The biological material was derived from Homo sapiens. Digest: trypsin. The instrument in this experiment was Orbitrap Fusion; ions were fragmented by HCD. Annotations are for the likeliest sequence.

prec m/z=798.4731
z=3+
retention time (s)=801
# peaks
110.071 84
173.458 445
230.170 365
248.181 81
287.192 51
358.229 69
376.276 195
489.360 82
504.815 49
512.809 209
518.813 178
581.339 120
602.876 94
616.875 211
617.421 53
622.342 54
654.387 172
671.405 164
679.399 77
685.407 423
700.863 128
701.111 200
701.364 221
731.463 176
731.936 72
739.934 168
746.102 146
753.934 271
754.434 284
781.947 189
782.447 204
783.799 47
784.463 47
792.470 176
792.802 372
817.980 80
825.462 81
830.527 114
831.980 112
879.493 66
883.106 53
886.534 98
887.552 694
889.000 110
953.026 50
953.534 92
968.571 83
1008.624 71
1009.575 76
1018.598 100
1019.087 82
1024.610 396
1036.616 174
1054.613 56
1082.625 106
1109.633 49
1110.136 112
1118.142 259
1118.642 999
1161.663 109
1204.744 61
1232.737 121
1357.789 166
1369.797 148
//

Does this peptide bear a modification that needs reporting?
Yes. Modification entry: a TMT 6/10/11-plex tag on the N-terminus, a TMT 6/10/11-plex tag on K6 and a TMT 6/10/11-plex tag on K16.

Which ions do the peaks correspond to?
376.28 y(1) +K[TMT6plex] | 489.36 y(2) +L | 617.42 y(3) +Q | 731.46 y(4) +N | 830.53 y(5) +V | 887.55 y(6) +G | 1024.61 y(7) +H | 512.81 y(7)^2+ | 1161.66 y(8) +H | 581.34 y(8)^2+ | 1357.79 y(10) +PV | 679.40 y(10)^2+ | 886.53 y(12)^2+ +GK[TMT6plex] | 1018.60 y(14)^2+ +TY | 287.19 b(1) +[TMT6plex]-G | 358.23 b(2) +A | 622.34 b(4) +TY | 1036.62 b(6) +GK[TMT6plex] | 518.81 b(6)^2+ | 1232.74 b(8) +PV | 616.88 b(8)^2+ | 1369.80 b(9) +H | 685.41 b(9)^2+ | 753.93 b(10)^2+ +H | 782.45 b(11)^2+ +G | 831.98 b(12)^2+ +V | 889.00 b(13)^2+ +N | 953.03 b(14)^2+ +Q | 1009.58 b(15)^2+ +L | 1008.62 a(6) | 1204.74 a(8) | 792.47 precursor-H2O^3+ | 792.80 precursor-NH3^3+ | 110.07 imm. H | 230.17 whole tag | 754.43 b(10)^2+ iso1 | 953.53 b(14)^2+ iso1

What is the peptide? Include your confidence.
[TMT6plex]-GATYGK[TMT6plex]PVHHGVNQLK[TMT6plex]
Conf.: 0.99

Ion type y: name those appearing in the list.
y1, y2, y3, y4, y5, y6, y7, y8, y10, y12 and y14.

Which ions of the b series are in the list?
b1, b2, b4, b6, b8, b9, b10, b11, b12, b13, b14 and b15.